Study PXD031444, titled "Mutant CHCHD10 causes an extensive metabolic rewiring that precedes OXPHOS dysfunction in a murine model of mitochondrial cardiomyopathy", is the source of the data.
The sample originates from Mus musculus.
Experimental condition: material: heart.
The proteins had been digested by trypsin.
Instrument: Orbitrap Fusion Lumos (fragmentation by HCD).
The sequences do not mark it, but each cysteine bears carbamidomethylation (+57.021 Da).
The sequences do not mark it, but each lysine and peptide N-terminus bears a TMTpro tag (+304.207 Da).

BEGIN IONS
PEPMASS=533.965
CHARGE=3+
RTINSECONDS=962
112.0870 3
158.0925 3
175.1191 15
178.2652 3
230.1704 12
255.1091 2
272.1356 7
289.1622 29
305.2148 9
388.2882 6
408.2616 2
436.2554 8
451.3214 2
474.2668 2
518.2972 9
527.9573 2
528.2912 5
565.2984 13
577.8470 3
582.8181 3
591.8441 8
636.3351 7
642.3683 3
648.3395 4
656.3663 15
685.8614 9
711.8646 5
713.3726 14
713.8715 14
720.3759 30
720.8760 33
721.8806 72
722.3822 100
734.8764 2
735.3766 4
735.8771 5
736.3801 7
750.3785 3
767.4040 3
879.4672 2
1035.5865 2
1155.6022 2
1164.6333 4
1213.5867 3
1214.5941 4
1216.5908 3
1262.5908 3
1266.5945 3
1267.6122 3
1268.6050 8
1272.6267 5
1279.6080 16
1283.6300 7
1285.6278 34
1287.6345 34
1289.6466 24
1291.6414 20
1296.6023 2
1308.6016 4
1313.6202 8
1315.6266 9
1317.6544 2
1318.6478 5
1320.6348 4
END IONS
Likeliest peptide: MEANKENR
Confidence: very strong
Elemental formula: C54[13C]14H116N16[15N]4O21S; Share of listed intensity explained: 36%; Cleavages seen: 7 of 7; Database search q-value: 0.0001; Source protein: Stathmin (Stmn1, P54227); Position in protein: 105-112; Observed mass: 1598.873 Da; Residues the ladder does not order: none
Peak assignments: 175.1191 (y1+), 289.1622 (y2+), 1035.5865 (y6+), 518.2972 (y6++), 1164.6333 (y7+), 582.8181 (y7++), 436.2554 (b1+), 565.2984 (b2+), 636.3351 (b3+), 750.3785 (b4+), 591.8441 (b5++), 656.3663 (b6++), 158.0925 (y1-NH3+), 272.1356 (y2-NH3+), 474.2668 (y5-NH3++), 408.2616 (a1+), 722.3822 (a4+), 527.9573 (prec-H2O+++), 528.2912 (prec-NH3+++), 112.0870 (immonium R-NH3), 305.2148 (intact tag)